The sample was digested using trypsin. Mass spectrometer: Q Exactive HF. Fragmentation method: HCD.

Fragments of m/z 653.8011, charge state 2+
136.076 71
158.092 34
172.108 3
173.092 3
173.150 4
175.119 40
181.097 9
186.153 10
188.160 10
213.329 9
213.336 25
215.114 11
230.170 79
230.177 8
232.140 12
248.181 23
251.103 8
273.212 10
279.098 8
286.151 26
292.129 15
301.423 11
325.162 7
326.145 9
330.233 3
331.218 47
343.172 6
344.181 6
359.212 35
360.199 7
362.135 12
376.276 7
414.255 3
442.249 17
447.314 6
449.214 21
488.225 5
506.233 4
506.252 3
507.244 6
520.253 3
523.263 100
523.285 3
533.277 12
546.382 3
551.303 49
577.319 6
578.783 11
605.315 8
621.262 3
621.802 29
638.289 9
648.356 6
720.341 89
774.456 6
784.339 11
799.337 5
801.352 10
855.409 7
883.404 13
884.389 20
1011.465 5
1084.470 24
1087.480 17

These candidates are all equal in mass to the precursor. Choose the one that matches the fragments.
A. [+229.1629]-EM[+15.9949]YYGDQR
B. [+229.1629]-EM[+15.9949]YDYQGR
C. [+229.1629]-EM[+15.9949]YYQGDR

[+229.1629]-EM[+15.9949]YDYQGR, candidate B.

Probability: 0.99
Peaks accounted for: 136.076 -> imm Y | 158.092 -> y1-NH3 | 175.119 -> y1 | 215.114 -> y2-NH3 | 230.170 -> tag ion | 232.140 -> y2 | 331.218 -> a1 | 343.172 -> y3-NH3 | 359.212 -> b1 | 360.199 -> y3 | 442.249 -> b2-CH4SO | 506.233 -> y4-NH3 | 506.252 -> b2 | 523.263 -> y4 | 605.315 -> b3-CH4SO | 621.262 -> y5-NH3 | 621.802 -> precursor-CH4SO++ | 638.289 -> y5 | 720.341 -> b4-CH4SO | 784.339 -> b4 | 801.352 -> y6 | 883.404 -> b5-CH4SO | 884.389 -> y7-CH4SO | 1011.465 -> b6-CH4SO